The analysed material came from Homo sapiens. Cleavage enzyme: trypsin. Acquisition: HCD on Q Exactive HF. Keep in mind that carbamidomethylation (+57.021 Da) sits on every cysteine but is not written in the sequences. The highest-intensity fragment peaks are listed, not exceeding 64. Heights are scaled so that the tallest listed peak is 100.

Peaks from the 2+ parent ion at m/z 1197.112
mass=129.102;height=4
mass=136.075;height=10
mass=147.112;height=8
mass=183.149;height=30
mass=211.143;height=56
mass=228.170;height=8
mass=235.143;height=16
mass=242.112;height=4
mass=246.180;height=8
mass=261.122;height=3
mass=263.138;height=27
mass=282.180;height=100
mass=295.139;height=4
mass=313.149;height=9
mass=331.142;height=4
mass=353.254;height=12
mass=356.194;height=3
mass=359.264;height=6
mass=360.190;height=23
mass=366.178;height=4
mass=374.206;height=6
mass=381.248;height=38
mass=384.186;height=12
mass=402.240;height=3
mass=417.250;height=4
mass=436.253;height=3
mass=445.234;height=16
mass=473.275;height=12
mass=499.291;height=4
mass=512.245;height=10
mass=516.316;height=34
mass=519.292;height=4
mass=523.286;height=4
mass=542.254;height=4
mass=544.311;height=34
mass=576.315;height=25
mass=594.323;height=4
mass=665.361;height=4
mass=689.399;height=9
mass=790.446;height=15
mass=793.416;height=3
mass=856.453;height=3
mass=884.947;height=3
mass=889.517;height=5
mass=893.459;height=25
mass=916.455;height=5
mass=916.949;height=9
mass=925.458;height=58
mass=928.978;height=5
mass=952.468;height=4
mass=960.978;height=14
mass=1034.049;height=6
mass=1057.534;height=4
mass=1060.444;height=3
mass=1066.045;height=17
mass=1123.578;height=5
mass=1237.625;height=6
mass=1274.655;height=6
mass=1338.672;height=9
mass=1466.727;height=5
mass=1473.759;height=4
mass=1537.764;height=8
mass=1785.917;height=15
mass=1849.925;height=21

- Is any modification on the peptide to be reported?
  Yes, it is modified: oxidation on M15.

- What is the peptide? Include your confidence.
  VYPLAPGSAAQTNSM(+15.99)VTLGCLVK
Probability correct: 99%

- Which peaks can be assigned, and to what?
  147.112 → y1
246.180 → y2
359.264 → y3
519.292 → y4
576.315 → y5
689.399 → y6
790.446 → y7
889.517 → y8
1123.578 → y10
1237.625 → y11
1338.672 → y12
1466.727 → y13
1537.764 → y14
925.458 → y18^2+
960.978 → y19^2+
1066.045 → y21^2+
263.138 → b2
360.190 → b3
473.275 → b4
544.311 → b5
856.453 → b9
129.102 → y1-H2O
228.170 → y2-H2O
1473.759 → y14-CH4SO
1785.917 → y18-CH4SO
893.459 → y18-CH4SO^2+
916.455 → y18-H2O^2+
916.949 → y18-NH3^2+
928.978 → y19-CH4SO^2+
952.468 → y19-NH3^2+
1034.049 → y21-CH4SO^2+
1057.534 → y21-NH3^2+
235.143 → a2
516.316 → a5
183.149 → internal PL-CO
211.143 → internal PL
242.112 → internal PGS
261.122 → internal YP
282.180 → internal PLA
313.149 → internal APGS
331.142 → internal LGC
374.206 → internal YPL
384.186 → internal PGSAA
436.253 → internal PLAPG
512.245 → internal PGSAAQ
523.286 → internal PLAPGS
136.075 → imm(Y)

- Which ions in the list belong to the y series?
  y1, y2, y3, y4, y5, y6, y7, y8, y10, y11, y12, y13, y14, y18, y19 and y21.

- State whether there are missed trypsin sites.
  Missed cleavages: none.

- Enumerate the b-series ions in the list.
  b2, b3, b4, b5 and b9.